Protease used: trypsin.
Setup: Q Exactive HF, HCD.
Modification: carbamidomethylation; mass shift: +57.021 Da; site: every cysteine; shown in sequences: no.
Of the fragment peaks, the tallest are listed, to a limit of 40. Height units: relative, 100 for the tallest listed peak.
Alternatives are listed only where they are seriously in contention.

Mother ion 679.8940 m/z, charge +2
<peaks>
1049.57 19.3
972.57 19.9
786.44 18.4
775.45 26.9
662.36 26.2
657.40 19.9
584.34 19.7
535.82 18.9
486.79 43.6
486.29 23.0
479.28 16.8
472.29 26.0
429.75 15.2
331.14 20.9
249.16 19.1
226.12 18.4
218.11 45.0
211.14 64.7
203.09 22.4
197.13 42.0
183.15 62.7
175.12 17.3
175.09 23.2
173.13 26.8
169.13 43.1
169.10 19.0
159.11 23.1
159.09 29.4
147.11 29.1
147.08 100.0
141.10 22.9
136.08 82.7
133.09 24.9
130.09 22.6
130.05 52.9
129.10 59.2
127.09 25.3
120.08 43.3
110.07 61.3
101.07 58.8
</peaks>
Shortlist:
  LPVSLAGHPVVAAQ, near certain, 99%
Calculated monoisotopic mass: 1357.7718 Da
Precursor mass error: +1.2 ppm
Share of listed intensity explained: 41%
Bonds covered: 7 of 13
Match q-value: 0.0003
Source protein: AT-rich interactive domain-containing protein 3A (ARID3A, Q99856)
Organism: Homo sapiens
Neutral mass: 1357.773 Da
Termini: one end was not made by the enzyme
Stretches of unproven order: L1-P2, S4-H8, P9-V10
What each peak is: 147.08 (y1) | 218.11 (y2) | 584.34 (y6) | 1049.57 (y11) | 211.14 (b2) | 775.45 (b8) | 486.29 (b10^2) | 535.82 (b11^2) | 130.05 (y1-NH3) | 183.15 (a2) | 101.07 (imm Q) | 110.07 (imm H)